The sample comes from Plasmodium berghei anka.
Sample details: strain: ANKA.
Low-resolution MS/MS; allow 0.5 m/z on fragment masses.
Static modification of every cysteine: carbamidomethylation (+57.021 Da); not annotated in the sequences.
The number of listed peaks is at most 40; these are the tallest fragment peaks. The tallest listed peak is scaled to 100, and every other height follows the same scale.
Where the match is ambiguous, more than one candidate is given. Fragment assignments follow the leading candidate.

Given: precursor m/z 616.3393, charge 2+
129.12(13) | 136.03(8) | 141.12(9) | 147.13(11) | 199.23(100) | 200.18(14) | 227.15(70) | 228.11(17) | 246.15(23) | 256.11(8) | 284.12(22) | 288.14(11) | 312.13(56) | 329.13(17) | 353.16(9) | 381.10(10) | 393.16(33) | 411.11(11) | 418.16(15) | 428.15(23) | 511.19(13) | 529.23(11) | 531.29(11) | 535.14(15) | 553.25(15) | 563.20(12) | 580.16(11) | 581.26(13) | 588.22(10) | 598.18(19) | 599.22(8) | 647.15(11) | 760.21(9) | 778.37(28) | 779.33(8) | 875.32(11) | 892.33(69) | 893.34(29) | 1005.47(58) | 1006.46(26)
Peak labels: {"y1-H2O": 129.12, "y1": 147.13, "a2": 199.23, "b2": 227.15, "y2": 246.15, "a3": 312.13, "y4": 418.16, "y5": 531.29, "y7": 778.37, "y7 13C": 779.33, "y8-NH3": 875.32, "y8": 892.33, "y8 13C": 893.34, "y9": 1005.47, "y9 13C": 1006.46}
Peptide: LLINCSLGDVK
Estimated confidence: confident, 99%
Alternatives: -
Calculated monoisotopic mass: 1230.6642 Da
Explained intensity: 61%
Precursor neutral mass: 1230.664 Da
Order not fixed by the main ion series: C5-S6, G8-D9